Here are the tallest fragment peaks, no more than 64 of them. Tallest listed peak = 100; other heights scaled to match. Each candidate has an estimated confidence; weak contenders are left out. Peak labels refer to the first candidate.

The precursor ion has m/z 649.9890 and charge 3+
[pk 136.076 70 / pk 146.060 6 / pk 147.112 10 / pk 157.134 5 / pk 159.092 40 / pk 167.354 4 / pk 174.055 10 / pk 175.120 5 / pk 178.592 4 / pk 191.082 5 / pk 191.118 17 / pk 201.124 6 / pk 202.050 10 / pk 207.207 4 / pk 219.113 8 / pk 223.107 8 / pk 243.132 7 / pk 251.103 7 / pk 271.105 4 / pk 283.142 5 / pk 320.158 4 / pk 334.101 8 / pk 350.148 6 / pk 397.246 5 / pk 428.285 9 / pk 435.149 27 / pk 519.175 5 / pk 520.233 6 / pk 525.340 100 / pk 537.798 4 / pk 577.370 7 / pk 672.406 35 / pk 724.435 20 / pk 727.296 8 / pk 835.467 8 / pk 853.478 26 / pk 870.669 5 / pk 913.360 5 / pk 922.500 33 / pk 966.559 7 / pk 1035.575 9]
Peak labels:
ion	m/z
y1 +K	147.112
y4 +PLA	428.285
y5 +P	525.340
y6 +F	672.406
y7 +Y	835.467
y8 +S	922.500
y9 +L	1035.575
b2 +FA	219.113
b6	727.296
b7 +W	913.360
y2-NH3	201.124
a2	191.118
a3	320.158
int. SY-CO	223.107
int. SY	251.103
int. YW	350.148
immonium Y	136.076
immonium W	159.092
Call: FAETDYWLSYFPPLAK (prob. 99%)
Modifications: none
Chemical formula: C97H130N18O25
Error: -0.1 ppm
Matched intensity: 67%
Bond coverage: 9 of 15
Taxon: Nematostella vectensis

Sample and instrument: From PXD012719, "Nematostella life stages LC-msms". The sample analysed here came from Nematostella vectensis. The peptides result from digestion with trypsin. The instrument in this experiment was Q Exactive; ions were fragmented by HCD.